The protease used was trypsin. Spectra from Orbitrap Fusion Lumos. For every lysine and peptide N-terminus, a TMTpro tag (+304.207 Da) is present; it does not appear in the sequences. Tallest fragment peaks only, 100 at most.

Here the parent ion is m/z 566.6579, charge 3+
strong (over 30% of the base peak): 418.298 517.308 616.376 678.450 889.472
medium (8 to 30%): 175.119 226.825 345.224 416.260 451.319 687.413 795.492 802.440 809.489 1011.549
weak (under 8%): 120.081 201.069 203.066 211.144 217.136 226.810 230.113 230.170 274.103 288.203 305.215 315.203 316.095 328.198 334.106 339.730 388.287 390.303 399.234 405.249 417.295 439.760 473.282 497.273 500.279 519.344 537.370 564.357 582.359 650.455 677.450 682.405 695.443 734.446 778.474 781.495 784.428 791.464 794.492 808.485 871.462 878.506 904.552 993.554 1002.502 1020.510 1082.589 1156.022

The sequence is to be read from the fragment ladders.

The neutral mass calculated from the precursor m/z 566.6579 and charge 3+ is 1696.952 Da.

Series: y; read from: C-terminus; start: water plus a proton (19.018):
y1 175.119: +156.101 = R
y2 288.203: +113.084 = L/I
y3 345.224: +57.021 = G
y4 416.260: +71.036 = A
y5 517.308: +101.048 = T
y6 616.376: +99.068 = V
y7 687.413: +71.037 = A
y8 802.440: +115.027 = D
y9 889.472: +87.032 = S
y10 1020.510: +131.038 = M
Taking the last y ion from MH+ leaves 677.45 = unidentified residues

From a start of one proton (1.007), the b ions read from the N-terminal end:
b1 418.298: +417.291 = L/I with the terminal +304.21
b3 678.450: +260.152 = a gap, perhaps F + L/I
b4 809.489: +131.039 = M
b6 1011.549: +202.060 = a gap, perhaps A + M, or C + V, or D + S
b7 1082.589: +71.040 = A

Result: L[260.152 Da]MSDAVTAGLR, incomplete where a mass is shown. Leu and Ile weigh the same, so both are written L.

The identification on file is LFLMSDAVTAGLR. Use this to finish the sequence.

260.152 Da is FL, whose residues add up to 260.152.
Calculated mass 1696.951 Da; observed 1696.952 Da.

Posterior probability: 99%
Identified fragments: imm F = 120.081 | y1 = 175.119 | internal SD = 203.066 | internal TAG = 230.113 | internal SDA = 274.103 | y2 = 288.203 | tag ion = 305.215 | internal MSD-H2O = 316.095 | y3-NH3 = 328.198 | internal MSD = 334.106 | y3 = 345.224 | a1 = 390.303 | y4-NH3 = 399.234 | y4 = 416.260 | b1 = 418.298 | y5-NH3 = 500.279 | y5 = 517.308 | a2 = 537.370 | y6 = 616.376 | a3 = 650.455 | b3 = 678.450 | y7 = 687.413 | a4 = 781.495 | y8-H2O = 784.428 | y8 = 802.440 | b4 = 809.489 | y9-H2O = 871.462 | b5-H2O = 878.506 | y9 = 889.472 | y10-H2O = 1002.502 | b6 = 1011.549 | y10 = 1020.510 | b7 = 1082.589